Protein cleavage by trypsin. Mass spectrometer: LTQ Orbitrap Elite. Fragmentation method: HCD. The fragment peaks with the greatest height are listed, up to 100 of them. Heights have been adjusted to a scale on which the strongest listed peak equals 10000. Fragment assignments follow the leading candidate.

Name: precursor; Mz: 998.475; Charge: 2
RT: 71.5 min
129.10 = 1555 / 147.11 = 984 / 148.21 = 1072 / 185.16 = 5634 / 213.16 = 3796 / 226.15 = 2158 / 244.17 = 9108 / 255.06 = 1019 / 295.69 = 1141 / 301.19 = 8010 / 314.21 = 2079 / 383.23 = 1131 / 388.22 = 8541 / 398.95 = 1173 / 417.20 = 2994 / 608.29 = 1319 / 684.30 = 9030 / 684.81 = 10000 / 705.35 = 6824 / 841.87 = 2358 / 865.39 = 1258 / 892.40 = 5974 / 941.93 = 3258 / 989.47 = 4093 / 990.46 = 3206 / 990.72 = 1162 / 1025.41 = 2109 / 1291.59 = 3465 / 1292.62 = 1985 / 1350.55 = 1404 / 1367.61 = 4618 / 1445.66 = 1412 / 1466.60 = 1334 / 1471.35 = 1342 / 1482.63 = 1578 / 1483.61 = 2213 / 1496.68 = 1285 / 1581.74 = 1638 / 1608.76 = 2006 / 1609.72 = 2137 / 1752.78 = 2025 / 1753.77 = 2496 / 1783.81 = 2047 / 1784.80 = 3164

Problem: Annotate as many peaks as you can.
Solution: y1 at 147.11, y2 at 244.17, y3 at 301.19, y4 at 388.22, y6 at 608.29, y7 at 705.35, y8 at 865.39, y9 at 1025.41, y11 at 1367.61, y11²⁺ at 684.30, y12 at 1482.63, y14²⁺ at 841.87, y15 at 1783.81, y15²⁺ at 892.40, y16²⁺ at 941.93, b2 at 213.16, b3 at 314.21, b10 at 1291.59, b12 at 1445.66, b13 at 1608.76, b15 at 1752.78, y1-H2O at 129.10, y2-H2O at 226.15, y11-NH3 at 1350.55, b4-H2O at 383.23, a2 at 185.16, precursor-H2O²⁺ at 989.47, int. TSLD at 417.20, y11²⁺+i at 684.81, y15+i at 1784.80

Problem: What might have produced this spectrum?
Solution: IVTSLDWRC[Carbamidomethyl]C[Carbamidomethyl]PGYSGPK
Estimated probability: 0.99